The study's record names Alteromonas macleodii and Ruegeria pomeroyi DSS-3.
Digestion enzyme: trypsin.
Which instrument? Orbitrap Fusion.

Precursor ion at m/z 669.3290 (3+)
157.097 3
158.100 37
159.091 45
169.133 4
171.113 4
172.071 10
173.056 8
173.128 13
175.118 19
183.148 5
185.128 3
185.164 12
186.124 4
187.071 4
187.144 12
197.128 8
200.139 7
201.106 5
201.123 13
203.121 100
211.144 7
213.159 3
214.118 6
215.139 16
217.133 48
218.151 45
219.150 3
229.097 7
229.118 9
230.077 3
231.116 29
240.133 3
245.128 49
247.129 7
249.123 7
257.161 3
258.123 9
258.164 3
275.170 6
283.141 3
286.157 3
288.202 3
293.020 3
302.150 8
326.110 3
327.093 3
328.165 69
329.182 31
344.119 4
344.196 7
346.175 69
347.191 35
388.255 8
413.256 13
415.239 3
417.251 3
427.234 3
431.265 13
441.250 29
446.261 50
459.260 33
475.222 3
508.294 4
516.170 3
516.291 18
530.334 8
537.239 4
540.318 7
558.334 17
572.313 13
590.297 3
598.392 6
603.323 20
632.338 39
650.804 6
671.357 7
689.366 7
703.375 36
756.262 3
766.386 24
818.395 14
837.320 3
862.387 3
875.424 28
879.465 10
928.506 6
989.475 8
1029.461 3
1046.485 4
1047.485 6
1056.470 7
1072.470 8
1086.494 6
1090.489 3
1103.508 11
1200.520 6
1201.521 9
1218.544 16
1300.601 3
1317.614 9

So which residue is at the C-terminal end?
Lysine, symbol K.

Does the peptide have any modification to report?
Yes, it carries deamidation on N8.

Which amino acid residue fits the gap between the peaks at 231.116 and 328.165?
The separation is 97.049, consistent with proline (P) at residue mass 97.053.

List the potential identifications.
MVPFTIVN(+0.98)GGNGDAWVEAK - 0.98

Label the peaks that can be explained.
159.091 = imm(W), 169.133 = internal-VP-CO, 172.071 = internal-GN, 173.056 = internal-N(+0.98)G, 185.164 = internal-IV-CO, 187.071 = internal-DA, 187.144 = internal-TI-CO, 197.128 = internal-VP, 200.139 = y2-H2O, 201.123 = y2-NH3, 203.121 = a2, 213.159 = internal-IV, 215.139 = internal-TI, 217.133 = internal-PF-CO, 218.151 = y2, 229.118 = internal-VE, 230.077 = internal-N(+0.98)GG, 231.116 = b2, 245.128 = internal-PF, 249.123 = internal-FT, 258.123 = internal-AW, 286.157 = internal-WV, 328.165 = b3, 329.182 = y3-H2O, 344.119 = internal-N(+0.98)GGN, 344.196 = internal-VPF, 346.175 = internal-PFT, 347.191 = y3, 446.261 = y4, 459.260 = internal-PFTI, 632.338 = y5, 671.357 = b6-H2O, 689.366 = b6, 703.375 = y6, 818.395 = y7, 875.424 = y8, 989.475 = y9, 1029.461 = y10-NH3, 1046.485 = y10, 1086.494 = y11-NH3, 1103.508 = y11, 1200.520 = y12-H2O, 1201.521 = y12-NH3, 1218.544 = y12, 1317.614 = y13